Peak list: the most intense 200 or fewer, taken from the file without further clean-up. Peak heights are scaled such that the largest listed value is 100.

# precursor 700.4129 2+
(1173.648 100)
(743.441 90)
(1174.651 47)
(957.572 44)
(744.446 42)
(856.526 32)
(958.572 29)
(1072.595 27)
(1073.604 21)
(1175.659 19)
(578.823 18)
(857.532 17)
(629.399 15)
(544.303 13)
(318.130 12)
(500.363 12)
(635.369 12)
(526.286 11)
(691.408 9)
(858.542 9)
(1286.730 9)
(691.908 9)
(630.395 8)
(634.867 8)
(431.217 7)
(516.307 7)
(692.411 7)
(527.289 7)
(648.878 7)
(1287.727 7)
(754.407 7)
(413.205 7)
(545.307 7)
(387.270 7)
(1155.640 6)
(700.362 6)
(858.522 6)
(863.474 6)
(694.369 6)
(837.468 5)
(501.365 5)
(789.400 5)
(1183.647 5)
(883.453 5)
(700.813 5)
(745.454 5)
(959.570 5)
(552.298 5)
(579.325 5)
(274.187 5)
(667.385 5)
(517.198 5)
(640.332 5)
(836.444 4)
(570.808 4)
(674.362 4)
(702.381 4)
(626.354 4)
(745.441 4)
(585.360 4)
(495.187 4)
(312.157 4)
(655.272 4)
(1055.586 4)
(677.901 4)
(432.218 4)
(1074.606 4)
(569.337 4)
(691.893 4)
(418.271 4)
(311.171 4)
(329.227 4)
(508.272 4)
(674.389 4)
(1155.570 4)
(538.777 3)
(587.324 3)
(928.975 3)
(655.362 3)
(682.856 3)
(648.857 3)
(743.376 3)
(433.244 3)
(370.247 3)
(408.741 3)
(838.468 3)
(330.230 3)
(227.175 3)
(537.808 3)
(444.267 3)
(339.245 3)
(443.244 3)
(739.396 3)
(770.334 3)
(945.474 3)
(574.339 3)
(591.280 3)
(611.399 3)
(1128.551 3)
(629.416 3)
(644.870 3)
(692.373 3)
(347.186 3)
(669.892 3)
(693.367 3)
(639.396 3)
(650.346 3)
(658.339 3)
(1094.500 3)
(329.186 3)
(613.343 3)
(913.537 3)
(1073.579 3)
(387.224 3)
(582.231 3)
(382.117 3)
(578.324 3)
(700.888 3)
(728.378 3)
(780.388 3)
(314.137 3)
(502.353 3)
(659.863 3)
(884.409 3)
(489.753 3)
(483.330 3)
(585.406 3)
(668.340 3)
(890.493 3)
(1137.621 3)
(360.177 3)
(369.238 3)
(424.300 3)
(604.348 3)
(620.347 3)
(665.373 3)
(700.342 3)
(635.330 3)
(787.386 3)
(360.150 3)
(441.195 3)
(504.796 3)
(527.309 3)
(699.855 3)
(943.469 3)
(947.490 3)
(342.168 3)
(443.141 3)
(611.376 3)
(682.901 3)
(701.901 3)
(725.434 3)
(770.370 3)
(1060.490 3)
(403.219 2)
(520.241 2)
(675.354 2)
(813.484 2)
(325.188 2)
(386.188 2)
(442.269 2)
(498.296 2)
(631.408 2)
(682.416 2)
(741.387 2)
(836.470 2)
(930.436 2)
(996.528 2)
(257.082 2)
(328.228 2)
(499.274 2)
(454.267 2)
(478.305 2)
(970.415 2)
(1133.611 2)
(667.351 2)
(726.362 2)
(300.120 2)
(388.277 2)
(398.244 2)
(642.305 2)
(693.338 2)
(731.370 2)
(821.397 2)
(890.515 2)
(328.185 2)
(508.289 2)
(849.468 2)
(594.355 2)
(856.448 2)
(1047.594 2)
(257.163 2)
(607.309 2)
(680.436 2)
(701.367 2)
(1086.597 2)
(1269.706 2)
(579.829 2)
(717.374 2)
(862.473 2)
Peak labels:
274.187  y2 +VR
387.270  y3 +L
500.363  y4 +L
629.399  y5 +E
743.441  y6 +N
856.526  y7 +I
957.572  y8 +T
1072.595  y9 +D
1173.648  y10 +T
587.324  y10++
1286.730  y11 +L
227.175  b2 +IL
328.228  b3 +T
443.244  b4 +D
544.303  b5 +T
257.163  y2-NH3
370.247  y3-NH3
483.330  y4-NH3
725.434  y6-H2O
1055.586  y9-NH3
1155.640  y10-H2O
578.324  y10-H2O++
1269.706  y11-NH3
634.867  y11-H2O++
526.286  b5-H2O
754.407  b7-NH3
883.453  b8-NH3
996.528  b9-NH3
691.408  precursor-H2O++
691.893  precursor-NH3++
300.120  internal TDT-H2O
318.130  internal TDT
431.217  internal LTDT
432.218  internal LTDT isotope
501.365  y4 isotope
527.289  b5-H2O isotope
545.307  b5 isotope
635.369  y11-H2O++ isotope
691.908  precursor-H2O++ isotope
692.411  precursor-H2O++ 2nd isotope
744.446  y6 isotope
745.454  y6 2nd isotope
857.532  y7 isotope
858.542  y7 2nd isotope
958.572  y8 isotope
959.570  y8 2nd isotope
1073.604  y9 isotope
1074.606  y9 2nd isotope
1174.651  y10 isotope
1175.659  y10 2nd isotope
1287.727  y11 isotope
Proposed peptide: ILTDTINELLVR
Reliability: confident, 99%
Other candidates: none in contention
Modifications: none
Elemental formula: C62H110N16O20
Error: +2.2 ppm
Intensity explained: 59%
Bond coverage: 10 of 11
Neutral mass: 1398.811 Da
Order not shown by the fragments: V11-R12

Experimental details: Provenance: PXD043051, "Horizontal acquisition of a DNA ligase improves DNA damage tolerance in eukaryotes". This one is from Adineta vaga. Conditions of this sample: material: whole animal soluble protein extract. The digesting enzyme was trypsin. Spectra from timsTOF Pro.